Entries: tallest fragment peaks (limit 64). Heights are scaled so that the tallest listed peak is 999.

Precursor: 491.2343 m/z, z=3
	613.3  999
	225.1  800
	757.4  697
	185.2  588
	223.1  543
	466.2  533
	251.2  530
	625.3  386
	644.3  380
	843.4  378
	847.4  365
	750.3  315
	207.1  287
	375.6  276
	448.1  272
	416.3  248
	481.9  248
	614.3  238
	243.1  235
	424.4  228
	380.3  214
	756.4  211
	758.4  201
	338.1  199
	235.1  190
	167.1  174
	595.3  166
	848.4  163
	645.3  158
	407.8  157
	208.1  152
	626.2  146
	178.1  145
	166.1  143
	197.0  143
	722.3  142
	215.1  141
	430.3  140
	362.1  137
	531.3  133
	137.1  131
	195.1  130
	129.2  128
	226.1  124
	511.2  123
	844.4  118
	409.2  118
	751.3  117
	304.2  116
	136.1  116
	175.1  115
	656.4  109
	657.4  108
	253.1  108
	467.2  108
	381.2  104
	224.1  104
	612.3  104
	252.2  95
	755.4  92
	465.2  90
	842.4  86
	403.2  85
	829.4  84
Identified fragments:
185.2 → y1
409.2 → y3
466.2 → y4
613.3 → y5
750.3 → y6
847.4 → y7
424.4 → y7²⁺
251.2 → b2
380.3 → b3
511.2 → b4
625.3 → b5
722.3 → b6
430.3 → b7²⁺
644.3 → b11²⁺
167.1 → y1-H2O
595.3 → y5-H2O
223.1 → a2
362.1 → b6²⁺ or b3-H2O
467.2 → y4 13C
614.3 → y5 13C
626.2 → b5 13C
751.3 → y6 13C
848.4 → y7 13C
Assignment: HLEMNPHFGSHR(+10)
Posterior probability: 0.99
Modified residues: a heavy SILAC label on R12 | Formula: C57[13C]6H92N18[15N]4O17S | Monoisotopic mass: 1470.6814 Da | Intensity explained: 48% | Bonds covered: 9 of 11 | Source protein: ATP-dependent RNA helicase A (DHX9, Q08211) | Protein positions: 669-680 | Species: Homo sapiens

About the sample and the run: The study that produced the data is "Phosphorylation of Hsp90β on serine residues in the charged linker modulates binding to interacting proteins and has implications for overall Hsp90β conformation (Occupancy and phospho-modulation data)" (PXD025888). organism=Homo sapiens. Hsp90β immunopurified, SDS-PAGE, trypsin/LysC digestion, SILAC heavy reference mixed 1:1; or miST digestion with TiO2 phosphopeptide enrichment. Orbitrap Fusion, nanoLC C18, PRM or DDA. MS instrument: Orbitrap Fusion. Fragment m/z values are accurate only to about 0.5.